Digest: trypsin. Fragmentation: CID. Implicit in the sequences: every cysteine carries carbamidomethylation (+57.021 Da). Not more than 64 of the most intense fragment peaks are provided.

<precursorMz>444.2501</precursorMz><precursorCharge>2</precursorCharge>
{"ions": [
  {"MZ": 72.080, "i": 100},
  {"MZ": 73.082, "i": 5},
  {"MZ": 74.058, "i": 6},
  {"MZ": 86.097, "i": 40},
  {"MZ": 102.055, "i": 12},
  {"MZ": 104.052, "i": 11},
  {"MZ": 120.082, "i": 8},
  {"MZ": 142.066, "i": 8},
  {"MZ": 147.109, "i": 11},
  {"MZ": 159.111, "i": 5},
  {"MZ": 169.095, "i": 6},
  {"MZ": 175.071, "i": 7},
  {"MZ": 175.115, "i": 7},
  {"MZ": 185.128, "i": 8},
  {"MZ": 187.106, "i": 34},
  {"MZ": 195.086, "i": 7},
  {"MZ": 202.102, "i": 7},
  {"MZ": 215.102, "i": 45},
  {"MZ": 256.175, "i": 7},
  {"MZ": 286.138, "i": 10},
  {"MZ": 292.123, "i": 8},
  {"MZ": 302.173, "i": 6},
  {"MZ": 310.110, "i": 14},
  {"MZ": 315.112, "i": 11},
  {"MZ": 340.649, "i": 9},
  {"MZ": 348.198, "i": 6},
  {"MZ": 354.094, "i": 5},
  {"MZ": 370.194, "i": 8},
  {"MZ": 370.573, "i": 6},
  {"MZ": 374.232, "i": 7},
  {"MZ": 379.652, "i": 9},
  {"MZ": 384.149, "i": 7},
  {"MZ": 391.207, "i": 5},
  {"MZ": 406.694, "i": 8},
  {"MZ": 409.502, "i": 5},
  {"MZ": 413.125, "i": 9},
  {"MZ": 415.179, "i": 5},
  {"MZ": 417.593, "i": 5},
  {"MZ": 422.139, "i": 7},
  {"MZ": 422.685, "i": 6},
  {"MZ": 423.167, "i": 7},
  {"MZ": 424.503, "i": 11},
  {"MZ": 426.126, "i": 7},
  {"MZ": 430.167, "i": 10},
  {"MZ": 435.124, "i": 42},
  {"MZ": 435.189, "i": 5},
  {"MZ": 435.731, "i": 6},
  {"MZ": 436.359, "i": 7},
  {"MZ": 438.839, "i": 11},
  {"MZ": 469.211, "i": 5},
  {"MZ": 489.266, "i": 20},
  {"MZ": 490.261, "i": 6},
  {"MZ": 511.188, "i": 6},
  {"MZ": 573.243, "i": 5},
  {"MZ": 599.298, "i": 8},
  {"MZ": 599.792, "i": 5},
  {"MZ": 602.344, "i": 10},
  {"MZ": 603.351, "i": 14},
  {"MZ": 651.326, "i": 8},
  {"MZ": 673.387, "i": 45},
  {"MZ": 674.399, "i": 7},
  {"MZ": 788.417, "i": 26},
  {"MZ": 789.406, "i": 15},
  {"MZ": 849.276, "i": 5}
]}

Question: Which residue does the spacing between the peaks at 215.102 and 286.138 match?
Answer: The residue matching the gap of 71.036 is alanine (A), residue mass 71.037.

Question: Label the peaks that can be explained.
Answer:
489.27,y4
602.34,y5 +L
673.39,y6 +A
788.42,y7 +D
215.10,b2 +VD
286.14,b3 +A
187.11,a2
435.73,prec-NH3++
185.13,int AL
415.18,int DALD
72.08,imm V
86.10,imm L/I
73.08,imm V isotope

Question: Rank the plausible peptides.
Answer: VDALDQVK
Posterior probability: 0.95
Alternative assignments: -

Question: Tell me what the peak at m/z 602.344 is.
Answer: At m/z 602.344: y5, corresponding to the last 5 residues (LDQVK), charge 1+.

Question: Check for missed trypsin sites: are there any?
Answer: Missed cleavages: none.

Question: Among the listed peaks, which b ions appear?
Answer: b2 and b3.

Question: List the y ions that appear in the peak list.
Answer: y4, y5, y6 and y7.